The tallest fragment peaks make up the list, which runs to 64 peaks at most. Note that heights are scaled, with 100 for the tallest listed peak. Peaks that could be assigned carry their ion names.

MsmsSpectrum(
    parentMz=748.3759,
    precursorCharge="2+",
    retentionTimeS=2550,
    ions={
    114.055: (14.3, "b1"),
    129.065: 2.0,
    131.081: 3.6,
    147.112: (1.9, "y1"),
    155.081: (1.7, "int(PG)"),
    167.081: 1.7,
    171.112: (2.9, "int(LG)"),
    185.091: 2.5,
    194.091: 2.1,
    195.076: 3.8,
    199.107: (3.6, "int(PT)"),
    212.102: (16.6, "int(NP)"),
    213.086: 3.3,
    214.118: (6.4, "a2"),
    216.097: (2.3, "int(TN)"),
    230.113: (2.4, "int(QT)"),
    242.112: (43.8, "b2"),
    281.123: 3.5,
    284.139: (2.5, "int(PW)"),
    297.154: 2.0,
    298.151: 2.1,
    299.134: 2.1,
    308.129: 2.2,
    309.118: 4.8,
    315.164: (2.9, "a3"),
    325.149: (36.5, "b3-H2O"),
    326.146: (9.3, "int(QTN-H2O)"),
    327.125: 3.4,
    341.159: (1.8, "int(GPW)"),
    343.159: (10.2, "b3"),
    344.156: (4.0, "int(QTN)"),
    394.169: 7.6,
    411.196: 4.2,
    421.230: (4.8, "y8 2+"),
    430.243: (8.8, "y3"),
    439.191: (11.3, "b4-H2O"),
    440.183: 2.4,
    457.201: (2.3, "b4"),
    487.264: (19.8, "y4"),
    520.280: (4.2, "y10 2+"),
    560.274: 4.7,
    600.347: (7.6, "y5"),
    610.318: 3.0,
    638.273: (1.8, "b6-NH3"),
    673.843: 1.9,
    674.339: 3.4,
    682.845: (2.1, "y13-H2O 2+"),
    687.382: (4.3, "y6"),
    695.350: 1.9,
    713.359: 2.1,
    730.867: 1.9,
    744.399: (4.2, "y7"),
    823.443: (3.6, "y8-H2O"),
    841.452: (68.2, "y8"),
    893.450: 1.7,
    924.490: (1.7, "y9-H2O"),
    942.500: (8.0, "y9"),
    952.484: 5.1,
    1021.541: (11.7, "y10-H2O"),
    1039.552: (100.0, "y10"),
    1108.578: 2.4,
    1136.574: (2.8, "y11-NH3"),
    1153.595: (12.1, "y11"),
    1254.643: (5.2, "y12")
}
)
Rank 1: [Acetyl]-AQTNPTPGSLGPWK
Probability correct: 99%
Modifications: acetylation on the N-terminus
Monoisotopic mass: 1494.7467 Da
Precursor error: -6.3 ppm
Explained intensity: 85%
Bond coverage: 12 of 13
Precursor neutral mass: 1494.737 Da
Order not fixed by the main ion series: P12-W13

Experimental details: Taxonomy: Homo sapiens. Fragmentation: HCD.